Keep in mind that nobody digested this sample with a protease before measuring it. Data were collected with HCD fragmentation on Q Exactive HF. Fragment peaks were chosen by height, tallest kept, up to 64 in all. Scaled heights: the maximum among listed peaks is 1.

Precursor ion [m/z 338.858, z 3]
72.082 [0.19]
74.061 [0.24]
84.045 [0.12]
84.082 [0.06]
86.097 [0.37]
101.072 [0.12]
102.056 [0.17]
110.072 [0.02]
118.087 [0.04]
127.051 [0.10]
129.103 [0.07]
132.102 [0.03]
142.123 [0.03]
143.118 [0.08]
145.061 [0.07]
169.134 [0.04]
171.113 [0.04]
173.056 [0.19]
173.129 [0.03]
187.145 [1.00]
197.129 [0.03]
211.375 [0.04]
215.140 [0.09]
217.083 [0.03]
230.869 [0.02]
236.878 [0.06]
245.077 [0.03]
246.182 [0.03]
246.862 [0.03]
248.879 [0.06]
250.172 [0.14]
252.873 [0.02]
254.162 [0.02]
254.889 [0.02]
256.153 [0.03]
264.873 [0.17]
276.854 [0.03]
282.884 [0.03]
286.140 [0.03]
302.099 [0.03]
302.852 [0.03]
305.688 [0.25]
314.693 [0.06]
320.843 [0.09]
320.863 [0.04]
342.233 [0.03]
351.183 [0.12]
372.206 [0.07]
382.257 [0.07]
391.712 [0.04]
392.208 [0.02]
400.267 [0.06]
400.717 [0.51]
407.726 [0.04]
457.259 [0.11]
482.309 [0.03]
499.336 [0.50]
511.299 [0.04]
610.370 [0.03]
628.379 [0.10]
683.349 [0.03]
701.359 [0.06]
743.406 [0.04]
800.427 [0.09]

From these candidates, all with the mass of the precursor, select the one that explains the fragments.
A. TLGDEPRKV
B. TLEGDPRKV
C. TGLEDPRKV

Candidate A.

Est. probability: 99%
Ions assigned: 118.087 -> y1+; 246.182 -> y2+; 499.336 -> y4+; 250.172 -> y4++; 628.379 -> y5+; 314.693 -> y5++; 743.406 -> y6+; 372.206 -> y6++; 800.427 -> y7+; 400.717 -> y7++; 457.259 -> y8++; 215.140 -> b2+; 482.309 -> y4-NH3+; 610.370 -> y5-H2O+; 305.688 -> y5-H2O++; 391.712 -> y7-H2O++; 392.208 -> y7-NH3++; 197.129 -> b2-H2O+; 74.061 -> a1+; 187.145 -> a2+; 143.118 -> internal LG-CO; 145.061 -> internal GD-CO; 171.113 -> internal LG; 173.056 -> internal GD; 217.083 -> internal DE-CO; 245.077 -> internal DE; 254.162 -> internal PR; 286.140 -> internal LGD; 302.099 -> internal GDE; 382.257 -> internal PRK; 511.299 -> internal EPRK; 72.082 -> immonium V; 84.045 -> immonium E-H2O; 84.082 -> immonium K-NH3; 86.097 -> immonium L/I; 102.056 -> immonium E